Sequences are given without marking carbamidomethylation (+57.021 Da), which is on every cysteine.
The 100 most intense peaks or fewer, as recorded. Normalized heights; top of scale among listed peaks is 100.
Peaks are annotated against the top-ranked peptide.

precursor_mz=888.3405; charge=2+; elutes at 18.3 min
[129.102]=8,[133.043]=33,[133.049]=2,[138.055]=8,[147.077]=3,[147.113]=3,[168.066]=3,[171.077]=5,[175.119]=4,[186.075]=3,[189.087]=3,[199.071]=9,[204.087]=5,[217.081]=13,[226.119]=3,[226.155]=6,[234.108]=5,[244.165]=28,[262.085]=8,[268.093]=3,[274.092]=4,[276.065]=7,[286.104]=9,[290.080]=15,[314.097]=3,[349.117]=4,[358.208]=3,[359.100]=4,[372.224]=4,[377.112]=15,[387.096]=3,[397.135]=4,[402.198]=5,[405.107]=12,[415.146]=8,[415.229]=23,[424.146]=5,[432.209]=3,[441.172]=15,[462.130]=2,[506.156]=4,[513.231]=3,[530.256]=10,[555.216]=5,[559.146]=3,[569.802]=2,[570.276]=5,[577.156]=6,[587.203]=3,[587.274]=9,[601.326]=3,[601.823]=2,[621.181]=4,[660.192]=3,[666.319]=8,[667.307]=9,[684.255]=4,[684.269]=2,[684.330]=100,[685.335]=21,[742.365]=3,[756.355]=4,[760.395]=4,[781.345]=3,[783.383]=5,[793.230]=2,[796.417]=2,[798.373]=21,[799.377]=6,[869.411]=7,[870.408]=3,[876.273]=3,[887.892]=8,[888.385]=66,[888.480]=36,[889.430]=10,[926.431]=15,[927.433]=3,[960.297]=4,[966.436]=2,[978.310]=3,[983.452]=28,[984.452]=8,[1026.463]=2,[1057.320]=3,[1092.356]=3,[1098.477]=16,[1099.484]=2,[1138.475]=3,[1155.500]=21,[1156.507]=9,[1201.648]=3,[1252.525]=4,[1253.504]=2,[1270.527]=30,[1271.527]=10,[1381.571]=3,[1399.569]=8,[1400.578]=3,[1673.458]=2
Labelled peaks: y1+ +K (147.113); y2+ +P (244.165); y3+ +N (358.208); y4+ +G (415.229); y5+ +D (530.256); y6+ +G (587.274); y7+ +P (684.330); y8+ +N (798.373); y9+ +A (869.411); y10+ +G (926.431); y11+ +G (983.452); y12+ +D (1098.477); y13+ +G (1155.500); y14+ +D (1270.527); y15+ +E (1399.569); b2+ +TD (217.081); b3+ +C (377.112); b4+ +E (506.156); b5+ +D (621.181); b7+ +GD (793.230); b10+ +GGA (978.310); b11+ +N (1092.356); y1-H2O+ (129.102); y2-H2O+ (226.155); y5-NH3+ (513.231); y7-H2O+ (666.319); y7-NH3+ (667.307); y8-NH3+ (781.345); y13-NH3+ (1138.475); y14-H2O+ (1252.525); y14-NH3+ (1253.504); y15-H2O+ (1381.571); b2-H2O+ (199.071); b3-H2O+ (359.100); b6-H2O+ (660.192); b10-H2O+ (960.297); a2+ (189.087); a3+ (349.117); CE-CO internal (262.085); DC internal (276.065); CE internal (290.080); DCE-H2O internal (387.096); DCE internal (405.107); PGDGN internal (441.172); CEDG internal (462.130); imm C(cam) (133.043); y7+ M+1 (685.335); y8+ M+1 (799.377); y9+ M+1 (870.408); y10+ M+1 (927.433); y11+ M+1 (984.452); y12+ M+1 (1099.484); y13+ M+1 (1156.507); y14+ M+1 (1271.527); y15+ M+1 (1400.578)
Top candidate: TDCEDGDGGANPGDGNPK
Probability correct: 0.99
Chemical formula: C67H102N22O33S
Calculated monoisotopic mass: 1774.6700 Da
Bond coverage: 16 of 17
Protein match: Solute carrier family 12 member 5 (SLC12A5, A8KC65)
Protein's organism: Bos taurus
Neutral mass: 1774.666 Da
Termini: one end was not made by the enzyme
Order not fixed by the main ion series: T1-D2

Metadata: Source organism: Bos taurus. Experimental condition: material: rod outer segment membranes. Cleavage enzyme: trypsin. Tandem mass spectra were obtained on Orbitrap Exploris 480 by means of HCD fragmentation.